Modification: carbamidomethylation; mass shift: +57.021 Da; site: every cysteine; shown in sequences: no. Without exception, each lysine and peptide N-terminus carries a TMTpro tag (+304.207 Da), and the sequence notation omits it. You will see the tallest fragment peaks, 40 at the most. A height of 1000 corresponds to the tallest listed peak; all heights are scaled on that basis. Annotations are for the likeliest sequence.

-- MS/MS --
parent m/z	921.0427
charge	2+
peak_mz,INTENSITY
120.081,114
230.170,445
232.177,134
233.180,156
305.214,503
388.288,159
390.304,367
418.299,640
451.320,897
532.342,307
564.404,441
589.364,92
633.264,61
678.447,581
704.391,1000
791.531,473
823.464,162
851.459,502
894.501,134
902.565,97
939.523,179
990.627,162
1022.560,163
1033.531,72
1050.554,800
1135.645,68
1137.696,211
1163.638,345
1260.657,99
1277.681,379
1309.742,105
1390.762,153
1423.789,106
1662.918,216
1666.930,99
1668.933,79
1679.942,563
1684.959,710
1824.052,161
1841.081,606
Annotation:
ion	m/z
y1	451.320
y2	564.404
y3	678.447
y4	791.531
y6	990.627
y7	1137.696
y9	1309.742
y10	1423.789
b1	418.299
b2	532.342
b3	589.364
b4	704.391
b5	851.459
b7	1050.554
b8	1163.638
b9	1277.681
b10	1390.762
y5-NH3	902.565
b7-NH3	1033.531
b9-NH3	1260.657
a1	390.304
a5	823.464
a7	1022.560
a8	1135.645
p	1841.081
immonium F	120.081
intact tag	305.214
Leading candidate: LNGDFAQLNLK - firm, 99%
Modified residues: only the fixed ones | Chemical formula: C71[13C]14H139N17[15N]4O23 | Precursor mass error: +0.3 ppm | Explained intensity: 75% | Bonds covered: 9 of 10 | Protein: Cadherin-2 (CDH2, P19022) | Observed mass: 1840.071 Da

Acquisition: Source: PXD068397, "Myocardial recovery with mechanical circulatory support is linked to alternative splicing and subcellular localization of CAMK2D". Sample species: Homo sapiens. The digest was prepared with trypsin. Spectra from Q Exactive HF-X. Fragment peaks have been charge-reduced to 1+ wherever their charge could be determined.